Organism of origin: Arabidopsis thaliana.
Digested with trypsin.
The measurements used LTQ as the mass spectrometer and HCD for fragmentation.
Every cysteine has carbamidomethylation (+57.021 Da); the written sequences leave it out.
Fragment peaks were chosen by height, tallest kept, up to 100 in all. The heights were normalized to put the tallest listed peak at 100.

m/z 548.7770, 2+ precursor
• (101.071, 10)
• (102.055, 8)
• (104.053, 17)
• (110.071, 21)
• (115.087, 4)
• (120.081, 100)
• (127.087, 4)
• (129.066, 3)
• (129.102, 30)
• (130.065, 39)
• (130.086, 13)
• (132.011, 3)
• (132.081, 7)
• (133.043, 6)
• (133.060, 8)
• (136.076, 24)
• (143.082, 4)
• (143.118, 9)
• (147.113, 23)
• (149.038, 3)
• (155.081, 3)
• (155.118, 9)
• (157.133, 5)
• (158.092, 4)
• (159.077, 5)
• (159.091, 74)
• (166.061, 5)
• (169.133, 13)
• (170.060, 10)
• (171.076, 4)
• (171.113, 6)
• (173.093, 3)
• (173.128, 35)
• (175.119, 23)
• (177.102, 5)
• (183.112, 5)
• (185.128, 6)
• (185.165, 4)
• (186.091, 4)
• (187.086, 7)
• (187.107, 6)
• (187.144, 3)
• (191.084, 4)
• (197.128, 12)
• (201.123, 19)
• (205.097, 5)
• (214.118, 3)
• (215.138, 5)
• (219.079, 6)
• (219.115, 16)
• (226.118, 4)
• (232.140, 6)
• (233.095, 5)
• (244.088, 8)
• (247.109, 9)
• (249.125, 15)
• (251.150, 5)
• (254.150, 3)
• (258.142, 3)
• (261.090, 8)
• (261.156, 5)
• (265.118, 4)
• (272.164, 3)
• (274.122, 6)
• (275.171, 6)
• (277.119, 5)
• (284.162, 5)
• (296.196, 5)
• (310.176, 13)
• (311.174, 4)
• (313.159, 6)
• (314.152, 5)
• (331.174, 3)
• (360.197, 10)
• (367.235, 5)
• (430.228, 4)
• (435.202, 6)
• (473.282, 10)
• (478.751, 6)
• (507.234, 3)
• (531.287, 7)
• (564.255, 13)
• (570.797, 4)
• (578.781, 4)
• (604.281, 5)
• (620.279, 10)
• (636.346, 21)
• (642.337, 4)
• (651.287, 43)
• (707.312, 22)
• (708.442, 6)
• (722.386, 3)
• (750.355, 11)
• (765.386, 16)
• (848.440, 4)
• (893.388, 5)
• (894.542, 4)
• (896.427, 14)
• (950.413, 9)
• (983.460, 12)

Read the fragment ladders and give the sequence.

The uncharged mass of the precursor at m/z 548.7770 (2+) is 1095.539 Da.

Stepping through the y ions from the C-terminus, beginning from water plus a proton (19.018):
y1 175.119: +156.101 = R
y2 232.140: +57.021 = G
y3 360.197: +128.057 = Q
y4 473.282: +113.085 = L/I
y5 636.346: +163.064 = Y
y6 765.386: +129.040 = E
y7 896.427: +131.041 = M
y8 983.460: +87.033 = S
Difference between MH+ and the last y ion: 113.09 = L/I

The matched peptide is LSMEYLQGR, calculated mass 1095.538 Da. These steps cannot tell L from I.

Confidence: 99%
Ions assigned: imm(Q) (101.07), imm(E) (102.06), imm(M) (104.05), imm(Y) (136.08), y(1)-NH3 (158.09), a(2) (173.13), y(1) (175.12), b(2)-H2O (183.11), b(2) (201.12), y(2) (232.14), b(3)-H2O (314.15), y(3) (360.20), y(4) (473.28), y(5) (636.35), y(6) (765.39), y(7) (896.43), y(8) (983.46)